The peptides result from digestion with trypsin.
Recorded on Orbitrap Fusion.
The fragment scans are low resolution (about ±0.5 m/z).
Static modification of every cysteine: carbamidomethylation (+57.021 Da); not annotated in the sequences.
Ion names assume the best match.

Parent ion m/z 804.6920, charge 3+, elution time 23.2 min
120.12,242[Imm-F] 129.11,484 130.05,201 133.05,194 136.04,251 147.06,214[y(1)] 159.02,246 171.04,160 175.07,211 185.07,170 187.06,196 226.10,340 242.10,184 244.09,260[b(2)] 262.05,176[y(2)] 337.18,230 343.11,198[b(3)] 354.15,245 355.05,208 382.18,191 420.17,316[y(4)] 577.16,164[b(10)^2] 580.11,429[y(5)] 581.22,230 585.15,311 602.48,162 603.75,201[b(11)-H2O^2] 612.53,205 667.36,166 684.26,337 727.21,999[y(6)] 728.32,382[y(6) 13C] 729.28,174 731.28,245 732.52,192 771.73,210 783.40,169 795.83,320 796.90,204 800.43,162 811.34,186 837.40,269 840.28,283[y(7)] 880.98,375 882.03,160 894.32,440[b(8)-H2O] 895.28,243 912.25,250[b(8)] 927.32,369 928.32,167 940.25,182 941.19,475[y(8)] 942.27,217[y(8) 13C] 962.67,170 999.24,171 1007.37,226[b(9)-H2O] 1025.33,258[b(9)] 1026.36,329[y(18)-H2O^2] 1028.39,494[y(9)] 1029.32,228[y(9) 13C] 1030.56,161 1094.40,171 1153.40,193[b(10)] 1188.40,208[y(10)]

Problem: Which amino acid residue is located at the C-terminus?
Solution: Residue: lysine (K).

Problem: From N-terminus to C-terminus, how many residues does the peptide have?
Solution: Length: 21 residues.

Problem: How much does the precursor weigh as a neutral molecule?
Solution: 2411.054 Da [(m/z − 1.00728) × 3].

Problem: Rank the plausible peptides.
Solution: ENVAMHTELQACSTIFCSADK
Probability correct: 99%
Alternative assignments: n/a

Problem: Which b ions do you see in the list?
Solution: b2, b3, b8, b9 and b10.

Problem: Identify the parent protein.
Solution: IP13307p (CG15415, Q4V527, Drosophila melanogaster), residues 287 to 307 (not unique: other genes encoding it, 1).